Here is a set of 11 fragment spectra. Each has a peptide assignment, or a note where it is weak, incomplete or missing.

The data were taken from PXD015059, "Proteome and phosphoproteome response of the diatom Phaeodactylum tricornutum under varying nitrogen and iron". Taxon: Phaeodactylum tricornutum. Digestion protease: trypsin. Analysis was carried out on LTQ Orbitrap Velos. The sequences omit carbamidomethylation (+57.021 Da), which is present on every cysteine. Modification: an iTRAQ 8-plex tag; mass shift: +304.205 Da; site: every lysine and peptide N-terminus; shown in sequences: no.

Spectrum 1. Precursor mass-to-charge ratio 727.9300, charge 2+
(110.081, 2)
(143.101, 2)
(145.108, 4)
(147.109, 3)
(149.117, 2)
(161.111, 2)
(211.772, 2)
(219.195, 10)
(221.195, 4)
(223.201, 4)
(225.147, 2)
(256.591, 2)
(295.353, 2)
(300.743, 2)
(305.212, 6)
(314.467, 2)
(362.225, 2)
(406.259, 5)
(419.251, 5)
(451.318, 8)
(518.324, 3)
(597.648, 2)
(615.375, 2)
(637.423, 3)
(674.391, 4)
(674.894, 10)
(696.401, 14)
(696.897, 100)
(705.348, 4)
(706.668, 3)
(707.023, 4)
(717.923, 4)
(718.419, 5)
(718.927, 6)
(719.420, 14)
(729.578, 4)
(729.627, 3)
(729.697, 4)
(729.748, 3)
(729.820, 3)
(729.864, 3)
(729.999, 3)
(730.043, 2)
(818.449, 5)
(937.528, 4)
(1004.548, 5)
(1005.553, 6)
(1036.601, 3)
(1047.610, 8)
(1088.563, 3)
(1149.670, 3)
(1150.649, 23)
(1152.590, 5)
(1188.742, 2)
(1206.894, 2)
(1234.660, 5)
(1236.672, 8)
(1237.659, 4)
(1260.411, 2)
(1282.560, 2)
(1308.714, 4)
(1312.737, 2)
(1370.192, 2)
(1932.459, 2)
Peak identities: nothing assigned
Potential peptides: no peptide assigned

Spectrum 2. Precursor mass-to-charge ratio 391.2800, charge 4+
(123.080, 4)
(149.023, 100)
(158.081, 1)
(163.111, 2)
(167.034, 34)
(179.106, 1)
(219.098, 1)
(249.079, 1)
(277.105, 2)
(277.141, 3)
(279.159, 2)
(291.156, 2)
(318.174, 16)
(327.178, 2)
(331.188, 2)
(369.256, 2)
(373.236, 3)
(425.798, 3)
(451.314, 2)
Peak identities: nothing assigned
Potential peptides: unknown

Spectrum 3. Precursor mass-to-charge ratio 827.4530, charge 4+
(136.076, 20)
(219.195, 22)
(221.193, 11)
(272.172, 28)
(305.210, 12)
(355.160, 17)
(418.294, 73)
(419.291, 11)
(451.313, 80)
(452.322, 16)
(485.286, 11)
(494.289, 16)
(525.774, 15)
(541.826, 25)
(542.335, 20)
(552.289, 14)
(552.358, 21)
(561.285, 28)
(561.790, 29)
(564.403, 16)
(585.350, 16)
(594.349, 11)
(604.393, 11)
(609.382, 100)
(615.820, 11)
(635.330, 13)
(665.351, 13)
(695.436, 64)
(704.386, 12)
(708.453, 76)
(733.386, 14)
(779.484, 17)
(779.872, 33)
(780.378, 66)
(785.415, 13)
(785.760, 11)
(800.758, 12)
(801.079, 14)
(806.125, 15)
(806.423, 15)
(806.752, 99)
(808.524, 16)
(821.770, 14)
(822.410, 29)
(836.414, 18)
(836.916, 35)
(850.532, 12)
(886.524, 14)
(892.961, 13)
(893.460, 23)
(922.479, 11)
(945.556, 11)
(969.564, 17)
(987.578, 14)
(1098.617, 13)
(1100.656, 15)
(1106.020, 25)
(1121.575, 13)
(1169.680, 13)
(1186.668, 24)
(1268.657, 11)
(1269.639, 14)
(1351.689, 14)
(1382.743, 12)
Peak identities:
609.382: y3
451.313: y1
708.453: y4
418.294: b1
552.358: y2
136.076: Y immonium
969.564: b8-H2O
1100.656: b9
886.524: b7
987.578: b8
1169.680: b10-H2O
305.210: intact tag
Potential peptides:
1. LPGSGVATLSYGM(+15.99)LGESVEETTVVGTK	highly likely
Elemental formula: C130[13C]14H240N34[15N]2O49S; Error: +9.2 ppm; Cleavages seen: 8 of 26; Organism: Phaeodactylum tricornutum; Order not shown by the fragments: P2-A7, S10-V23

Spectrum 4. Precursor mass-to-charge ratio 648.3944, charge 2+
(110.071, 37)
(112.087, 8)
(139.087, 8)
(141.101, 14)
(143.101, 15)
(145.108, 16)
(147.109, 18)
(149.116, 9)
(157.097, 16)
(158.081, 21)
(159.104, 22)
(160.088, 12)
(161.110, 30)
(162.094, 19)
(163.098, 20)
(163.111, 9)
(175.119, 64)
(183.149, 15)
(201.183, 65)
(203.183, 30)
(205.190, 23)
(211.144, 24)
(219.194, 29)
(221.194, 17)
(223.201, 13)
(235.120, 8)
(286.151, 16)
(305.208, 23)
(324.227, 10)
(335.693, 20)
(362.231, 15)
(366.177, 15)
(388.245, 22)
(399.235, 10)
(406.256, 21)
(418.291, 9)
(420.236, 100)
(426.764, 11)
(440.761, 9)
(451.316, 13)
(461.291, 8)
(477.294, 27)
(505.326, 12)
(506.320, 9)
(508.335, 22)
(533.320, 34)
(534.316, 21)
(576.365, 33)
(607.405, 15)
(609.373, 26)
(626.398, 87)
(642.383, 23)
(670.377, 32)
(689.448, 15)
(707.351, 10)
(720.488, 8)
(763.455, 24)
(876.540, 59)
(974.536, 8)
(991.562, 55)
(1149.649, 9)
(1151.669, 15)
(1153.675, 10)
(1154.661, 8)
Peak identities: nothing assigned
Potential peptides: no peptide assigned

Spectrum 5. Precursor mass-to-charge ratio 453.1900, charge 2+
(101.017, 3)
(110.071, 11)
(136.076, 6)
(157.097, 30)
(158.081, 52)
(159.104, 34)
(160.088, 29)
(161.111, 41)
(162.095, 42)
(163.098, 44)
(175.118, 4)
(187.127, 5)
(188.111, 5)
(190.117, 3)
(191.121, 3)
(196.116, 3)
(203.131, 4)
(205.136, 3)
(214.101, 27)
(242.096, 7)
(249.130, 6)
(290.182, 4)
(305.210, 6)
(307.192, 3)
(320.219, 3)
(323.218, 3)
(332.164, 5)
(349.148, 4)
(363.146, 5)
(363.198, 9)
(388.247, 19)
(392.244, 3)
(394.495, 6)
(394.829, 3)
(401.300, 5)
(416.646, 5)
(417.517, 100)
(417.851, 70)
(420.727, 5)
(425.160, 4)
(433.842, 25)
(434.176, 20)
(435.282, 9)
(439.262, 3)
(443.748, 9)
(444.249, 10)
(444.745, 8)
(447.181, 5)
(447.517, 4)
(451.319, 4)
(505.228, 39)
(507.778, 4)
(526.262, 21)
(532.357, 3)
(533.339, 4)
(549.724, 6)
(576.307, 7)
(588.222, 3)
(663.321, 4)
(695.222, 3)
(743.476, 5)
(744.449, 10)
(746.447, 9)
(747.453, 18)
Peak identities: nothing assigned
Potential peptides: unassigned

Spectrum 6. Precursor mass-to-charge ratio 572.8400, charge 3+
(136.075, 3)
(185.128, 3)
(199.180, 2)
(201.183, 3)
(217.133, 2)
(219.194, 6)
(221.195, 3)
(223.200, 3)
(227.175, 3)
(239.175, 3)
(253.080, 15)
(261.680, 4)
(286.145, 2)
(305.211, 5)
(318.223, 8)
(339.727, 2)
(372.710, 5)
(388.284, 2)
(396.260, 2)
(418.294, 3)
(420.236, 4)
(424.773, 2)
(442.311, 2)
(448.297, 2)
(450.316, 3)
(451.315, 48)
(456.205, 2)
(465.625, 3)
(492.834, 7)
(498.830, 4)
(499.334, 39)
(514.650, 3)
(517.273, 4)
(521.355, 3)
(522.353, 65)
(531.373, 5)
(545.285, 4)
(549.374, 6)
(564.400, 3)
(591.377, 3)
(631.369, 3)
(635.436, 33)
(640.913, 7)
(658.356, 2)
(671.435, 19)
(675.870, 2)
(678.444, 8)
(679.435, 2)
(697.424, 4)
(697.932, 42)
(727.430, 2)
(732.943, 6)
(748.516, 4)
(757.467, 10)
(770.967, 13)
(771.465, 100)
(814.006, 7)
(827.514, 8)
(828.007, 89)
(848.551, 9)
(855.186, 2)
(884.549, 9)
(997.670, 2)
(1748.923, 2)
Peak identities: nothing assigned
Potential peptides: unassigned

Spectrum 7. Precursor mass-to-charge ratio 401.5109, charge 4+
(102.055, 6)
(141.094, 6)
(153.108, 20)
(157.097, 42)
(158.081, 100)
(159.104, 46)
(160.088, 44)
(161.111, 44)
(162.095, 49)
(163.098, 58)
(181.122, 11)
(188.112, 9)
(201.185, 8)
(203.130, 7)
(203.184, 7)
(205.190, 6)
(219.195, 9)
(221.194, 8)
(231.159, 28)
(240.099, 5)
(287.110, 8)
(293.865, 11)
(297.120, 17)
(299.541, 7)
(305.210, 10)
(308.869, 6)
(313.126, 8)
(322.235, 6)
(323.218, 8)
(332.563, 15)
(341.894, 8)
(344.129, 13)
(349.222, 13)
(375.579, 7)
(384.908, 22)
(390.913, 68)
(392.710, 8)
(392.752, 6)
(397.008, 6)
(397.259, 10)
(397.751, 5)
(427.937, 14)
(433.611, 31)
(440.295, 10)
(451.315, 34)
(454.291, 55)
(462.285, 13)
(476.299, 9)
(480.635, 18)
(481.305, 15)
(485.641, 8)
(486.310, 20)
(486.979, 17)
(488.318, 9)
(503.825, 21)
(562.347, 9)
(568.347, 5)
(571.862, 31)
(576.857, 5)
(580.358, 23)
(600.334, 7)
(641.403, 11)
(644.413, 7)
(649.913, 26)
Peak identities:
454.291: b5-NH3++
451.315: y1
571.862: y7++
231.159: b1++
580.358: y2
384.908: b7+++
503.825: b6-NH3++
349.222: y6+++
397.259: prec-H2O++++ isotope
305.210: intact tag
562.347: y2-H2O
341.894: b6+++
308.869: b5+++
397.008: prec-H2O++++
102.055: E immonium
576.857: b7++
568.347: b7-NH3++
397.751: b4-NH3++
Potential peptides:
1. RPRPIVEK	about even

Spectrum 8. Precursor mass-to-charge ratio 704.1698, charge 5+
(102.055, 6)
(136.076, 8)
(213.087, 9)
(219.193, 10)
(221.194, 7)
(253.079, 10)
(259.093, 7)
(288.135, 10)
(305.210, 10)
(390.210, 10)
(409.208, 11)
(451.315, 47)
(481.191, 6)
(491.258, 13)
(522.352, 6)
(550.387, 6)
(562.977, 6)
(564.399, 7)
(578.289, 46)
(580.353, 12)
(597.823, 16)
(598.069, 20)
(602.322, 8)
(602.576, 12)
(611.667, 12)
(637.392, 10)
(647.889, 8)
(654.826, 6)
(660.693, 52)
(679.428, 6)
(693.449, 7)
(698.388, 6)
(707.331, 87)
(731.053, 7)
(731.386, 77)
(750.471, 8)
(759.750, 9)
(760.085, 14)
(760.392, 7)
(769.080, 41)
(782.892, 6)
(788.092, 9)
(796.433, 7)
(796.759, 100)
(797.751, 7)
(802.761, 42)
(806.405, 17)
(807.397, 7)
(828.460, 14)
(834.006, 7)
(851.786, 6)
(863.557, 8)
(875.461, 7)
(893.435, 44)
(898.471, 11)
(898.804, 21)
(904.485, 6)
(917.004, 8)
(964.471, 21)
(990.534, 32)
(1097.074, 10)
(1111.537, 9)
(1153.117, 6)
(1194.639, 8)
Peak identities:
707.331: y6
731.386: b13+++
660.693: b11+++
578.289: y5
893.435: y8
802.761: b15+++
769.080: b14+++
990.534: b11++
964.471: y9
806.405: y7
491.258: y4
611.667: b10+++
390.210: y3
305.210: intact tag
1111.537: y10
213.087: PD internal
1194.639: b15-H2O++
917.004: b10++
875.461: b17+++
904.485: b18+++
1153.117: b14++
654.826: y12-NH3++
102.055: E immonium
851.786: b16+++
Potential peptides:
1. ELPKEIHDDFFPDLTFASVESTSQR	almost certain
Elemental formula: C144[13C]14H242N38[15N]2O50; Error: +2.6 ppm; Cleavages seen: 12 of 24; Organism: Phaeodactylum tricornutum; Order not shown by the fragments: E1-F10, P12-D13, S23-R25

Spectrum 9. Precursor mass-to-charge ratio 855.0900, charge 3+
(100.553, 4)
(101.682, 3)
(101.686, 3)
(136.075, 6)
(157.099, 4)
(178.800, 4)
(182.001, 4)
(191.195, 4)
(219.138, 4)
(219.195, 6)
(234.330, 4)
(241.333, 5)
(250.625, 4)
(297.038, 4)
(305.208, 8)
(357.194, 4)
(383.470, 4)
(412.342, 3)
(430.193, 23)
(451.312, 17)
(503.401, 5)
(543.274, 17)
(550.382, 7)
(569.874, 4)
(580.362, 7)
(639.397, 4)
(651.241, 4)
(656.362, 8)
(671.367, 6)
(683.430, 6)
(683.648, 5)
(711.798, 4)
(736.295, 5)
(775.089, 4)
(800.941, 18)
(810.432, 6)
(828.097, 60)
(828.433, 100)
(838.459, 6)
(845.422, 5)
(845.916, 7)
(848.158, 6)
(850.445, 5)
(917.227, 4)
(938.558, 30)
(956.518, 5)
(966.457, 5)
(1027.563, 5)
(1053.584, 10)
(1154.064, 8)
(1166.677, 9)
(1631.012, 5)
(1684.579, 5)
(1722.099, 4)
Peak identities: nothing assigned
Potential peptides: no reliable match

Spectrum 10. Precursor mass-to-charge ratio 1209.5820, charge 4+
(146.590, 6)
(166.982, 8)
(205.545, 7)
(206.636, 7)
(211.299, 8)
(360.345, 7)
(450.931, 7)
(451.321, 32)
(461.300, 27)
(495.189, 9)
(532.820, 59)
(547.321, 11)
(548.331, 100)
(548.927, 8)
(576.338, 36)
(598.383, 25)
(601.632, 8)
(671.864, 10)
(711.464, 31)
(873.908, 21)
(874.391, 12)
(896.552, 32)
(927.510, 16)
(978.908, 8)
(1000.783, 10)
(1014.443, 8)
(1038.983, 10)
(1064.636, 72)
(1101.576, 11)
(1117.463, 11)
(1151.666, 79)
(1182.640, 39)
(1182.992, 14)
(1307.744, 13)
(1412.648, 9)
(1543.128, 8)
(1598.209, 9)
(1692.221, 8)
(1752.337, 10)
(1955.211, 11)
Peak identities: nothing assigned
Potential peptides: unknown

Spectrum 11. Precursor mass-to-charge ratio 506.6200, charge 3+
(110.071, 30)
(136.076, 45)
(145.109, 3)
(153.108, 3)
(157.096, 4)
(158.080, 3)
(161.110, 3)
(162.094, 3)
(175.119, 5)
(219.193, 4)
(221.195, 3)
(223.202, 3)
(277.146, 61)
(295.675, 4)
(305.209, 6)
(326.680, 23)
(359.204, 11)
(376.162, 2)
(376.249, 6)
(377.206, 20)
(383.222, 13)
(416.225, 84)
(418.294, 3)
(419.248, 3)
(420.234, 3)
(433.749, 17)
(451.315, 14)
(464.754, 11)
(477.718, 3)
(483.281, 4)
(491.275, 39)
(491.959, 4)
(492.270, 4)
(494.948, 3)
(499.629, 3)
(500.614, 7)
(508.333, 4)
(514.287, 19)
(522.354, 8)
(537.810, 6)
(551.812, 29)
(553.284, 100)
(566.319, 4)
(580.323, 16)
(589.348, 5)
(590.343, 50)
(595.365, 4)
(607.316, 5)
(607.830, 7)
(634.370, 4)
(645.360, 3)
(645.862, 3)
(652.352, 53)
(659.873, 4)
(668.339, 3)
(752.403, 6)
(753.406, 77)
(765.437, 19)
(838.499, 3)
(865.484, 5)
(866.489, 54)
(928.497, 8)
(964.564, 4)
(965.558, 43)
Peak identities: nothing assigned
Potential peptides: no peptide assigned